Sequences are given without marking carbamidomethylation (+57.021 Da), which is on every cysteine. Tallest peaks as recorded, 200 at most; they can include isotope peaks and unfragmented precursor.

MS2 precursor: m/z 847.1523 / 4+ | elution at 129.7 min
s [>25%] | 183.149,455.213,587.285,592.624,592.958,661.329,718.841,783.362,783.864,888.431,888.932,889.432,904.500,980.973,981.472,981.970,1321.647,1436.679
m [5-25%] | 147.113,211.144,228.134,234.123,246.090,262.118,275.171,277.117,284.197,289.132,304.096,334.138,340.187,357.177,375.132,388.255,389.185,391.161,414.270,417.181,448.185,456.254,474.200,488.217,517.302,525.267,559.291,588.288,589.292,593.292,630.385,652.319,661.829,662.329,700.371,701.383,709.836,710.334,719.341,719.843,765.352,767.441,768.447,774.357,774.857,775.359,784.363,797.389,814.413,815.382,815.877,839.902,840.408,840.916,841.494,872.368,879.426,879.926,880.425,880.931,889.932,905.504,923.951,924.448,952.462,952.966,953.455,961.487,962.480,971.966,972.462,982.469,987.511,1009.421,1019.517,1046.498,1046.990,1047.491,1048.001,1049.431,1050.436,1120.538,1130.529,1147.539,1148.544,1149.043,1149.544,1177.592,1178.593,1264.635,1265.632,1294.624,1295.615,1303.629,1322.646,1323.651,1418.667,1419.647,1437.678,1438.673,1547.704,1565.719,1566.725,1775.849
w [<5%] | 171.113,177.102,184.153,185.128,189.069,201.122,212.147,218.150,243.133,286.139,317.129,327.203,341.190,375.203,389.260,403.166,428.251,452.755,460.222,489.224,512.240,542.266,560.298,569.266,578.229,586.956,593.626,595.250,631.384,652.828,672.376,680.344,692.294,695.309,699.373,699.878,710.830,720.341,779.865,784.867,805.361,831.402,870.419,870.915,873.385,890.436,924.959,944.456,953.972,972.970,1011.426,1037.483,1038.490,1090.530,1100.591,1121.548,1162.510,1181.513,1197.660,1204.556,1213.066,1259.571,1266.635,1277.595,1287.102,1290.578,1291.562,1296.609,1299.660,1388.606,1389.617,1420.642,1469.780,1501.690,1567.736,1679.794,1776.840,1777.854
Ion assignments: y1 (147.113), internal-AV (171.113), internal-PL-CO (183.149), internal-PL-CO M+1 (184.153), internal-IA (185.128), b2 (189.069), y2-NH3 (201.122), internal-PL (211.144), internal-PL M+1 (212.147), y2 (218.150), internal-IN (228.134), internal-NF-CO (234.123), internal-LE (243.133), internal-MGG (246.090), internal-NF (262.118), y3 (275.171), internal-FE (277.117), internal-IAV (284.197), internal-GDI (286.139), b3 (304.096), internal-MGGA (317.129), internal-VIN (327.203), internal-FEG (334.138), internal-PLE (340.187), internal-PLE M+1 (341.190), internal-GDIA (357.177), internal-INF (375.203), y4 (388.255), a4 (389.185), y4 M+1 (389.260), internal-NFE (391.161), b4 (417.181), internal-NFEG (448.185), y8++ (452.755), internal-PLEN(+0.98) (455.213), a5 (460.222), b5 (488.217), b5 M+1 (489.224), y5 (517.302), a6 (559.291), a6 M+1 (560.298), b6 (587.285), b6 M+1 (588.288), b6 M+2 (589.292), y17+++ (592.624), y17+++ M+1 (592.958), y17+++ M+2 (593.292), y17+++ M+3 (593.626), y6 (630.385), y6 M+1 (631.384), y13-H2O++ (652.319), y13++ (661.329), y13++ M+1 (661.829), y13++ M+2 (662.329), a7 (672.376), b7 (700.371), y14-H2O++ (709.836), y14-H2O++ M+1 (710.334), y14-H2O++ M+2 (710.830), y14++ (718.841), y14++ M+1 (719.341), y14++ M+2 (719.843), y14++ M+3 (720.341), y7 (767.441), y7 M+1 (768.447), y15-H2O++ (774.357), y15-H2O++ M+1 (774.857), y15-H2O++ M+2 (775.359), y15++ (783.362), y15++ M+1 (783.864), y15++ M+2 (784.363), y15++ M+3 (784.867), b8-NH3 (797.389), b8 (814.413), y16++ (839.902), y16++ M+1 (840.408), y16++ M+2 (840.916), y17-H2O++ (879.426), y17-H2O++ M+1 (879.926), y17-H2O++ M+2 (880.425), y17-H2O++ M+3 (880.931), y17++ (888.431), y17++ M+1 (888.932), y17++ M+2 (889.432), y17++ M+3 (889.932), y8 (904.500), y8 M+1 (905.504), y18++ (923.951), y18++ M+1 (924.448), b9-NH3 (944.456), y19++ (952.462), y19++ M+1 (952.966), b9 (961.487), y20-H2O++ (971.966), y20-H2O++ M+1 (972.462), y20-H2O++ M+2 (972.970), y20++ (980.973), y20++ M+1 (981.472), y20++ M+2 (981.970), y20++ M+3 (982.469), y21-H2O++ (1037.483), y21++ (1046.498), y21++ M+1 (1046.990), y21++ M+2 (1047.491), y21++ M+3 (1048.001), b10 (1090.530), b11-NH3 (1130.529), b11 (1147.539), b11 M+1 (1148.544), b11 M+2 (1149.544), y11 (1177.592), y11 M+1 (1178.593), y24++ (1213.066), y12 (1264.635), y12 M+1 (1265.632), y12 M+2 (1266.635), b12-NH3 (1277.595), b12 (1294.624), y13-H2O (1303.629), y13 (1321.647), y13 M+1 (1322.646), y13 M+2 (1323.651), y14-H2O (1418.667), y14-NH3 (1419.647), y14-NH3 M+1 (1420.642), y14 (1436.679), y14 M+1 (1437.678), y14 M+2 (1438.673), y15-H2O (1547.704), y15 (1565.719), y15 M+1 (1566.725), y15 M+2 (1567.736), y17 (1775.849), y17 M+1 (1776.840), y17 M+2 (1777.854)
Hits: {"MGDIAVINFEGFMGGAPLEN(+0.98)GSGTDHHLELGAK": 0.99}
Modified residues: deamidation on N20; Chemical formula: C147H225N39O49S2; Mass error: +1.4 ppm; Cleavages seen: 29 of 32; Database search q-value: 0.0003; Protein match: Trigger factor (tig, Q6MH01); Species: Bdellovibrio bacteriovorus; Observed mass: 3384.580 Da

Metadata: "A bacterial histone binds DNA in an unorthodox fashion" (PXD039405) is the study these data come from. Experimental condition: organism: Bdellovibrio bacteriovorus; material: cells; extract: whole cell extract; method: Q Exactive, HCD, 120 min gradient. The peptides result from digestion with trypsin. Precursor fragmentation: HCD.